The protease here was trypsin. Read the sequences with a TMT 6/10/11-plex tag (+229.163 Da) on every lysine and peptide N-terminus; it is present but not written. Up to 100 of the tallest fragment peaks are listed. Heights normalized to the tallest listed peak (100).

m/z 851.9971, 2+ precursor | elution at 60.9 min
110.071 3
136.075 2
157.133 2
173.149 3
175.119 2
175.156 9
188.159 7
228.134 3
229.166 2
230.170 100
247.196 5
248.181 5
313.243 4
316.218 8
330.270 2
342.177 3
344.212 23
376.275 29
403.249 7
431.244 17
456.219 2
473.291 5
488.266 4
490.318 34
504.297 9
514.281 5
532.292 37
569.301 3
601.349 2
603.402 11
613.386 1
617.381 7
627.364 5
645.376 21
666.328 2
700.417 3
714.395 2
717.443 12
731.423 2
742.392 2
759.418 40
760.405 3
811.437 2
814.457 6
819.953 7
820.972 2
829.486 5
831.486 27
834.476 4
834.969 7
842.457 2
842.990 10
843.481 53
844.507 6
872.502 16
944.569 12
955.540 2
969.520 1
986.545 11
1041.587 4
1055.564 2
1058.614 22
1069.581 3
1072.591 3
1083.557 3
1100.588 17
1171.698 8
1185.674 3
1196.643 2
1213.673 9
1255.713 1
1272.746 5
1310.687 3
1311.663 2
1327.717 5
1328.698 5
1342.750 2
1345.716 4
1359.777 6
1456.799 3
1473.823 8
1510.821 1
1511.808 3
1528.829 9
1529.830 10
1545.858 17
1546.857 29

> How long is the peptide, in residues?
Number of residues: 11.

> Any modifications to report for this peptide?
The answer is no.

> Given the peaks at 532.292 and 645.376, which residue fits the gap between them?
The gap is 113.084, which matches leucine or isoleucine (L/I), residue mass 113.084.

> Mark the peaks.
y1 +K 376.275; y2 +N 490.318; y3 +I 603.402; y4 +N 717.443; y5 +N 831.486; y6 +I 944.569; y7 +N 1058.614; y8 +I 1171.698; y9 +T 1272.746; y10 +S 1359.777; b1 +N 344.212; b2 +S 431.244; b3 +T 532.292; b4 +I 645.376; b5 +N 759.418; b6 +I 872.502; b7 +N 986.545; b8 +N 1100.588; b9 +I 1213.673; b10 +N 1327.717; y2-NH3 473.291; y4-NH3 700.417; y5-NH3 814.457; y7-NH3 1041.587; y9-NH3 1255.713; y10-NH3 1342.750; b3-H2O 514.281; b4-H2O 627.364; b5-NH3 742.392; b7-NH3 969.520; b8-NH3 1083.557; b9-NH3 1196.643; b10-NH3 1310.687; a1 316.218; a2 403.249; a3 504.297; a4 617.381; a5 731.423; a6 844.507; a8 1072.591; a9 1185.674; parent-H2O++ 842.990; parent-NH3++ 843.481; internal-IN 228.134; internal-NIN 342.177; internal-NINN 456.219; tag ion 230.170

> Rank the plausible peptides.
{"NSTININNINK": "99%"}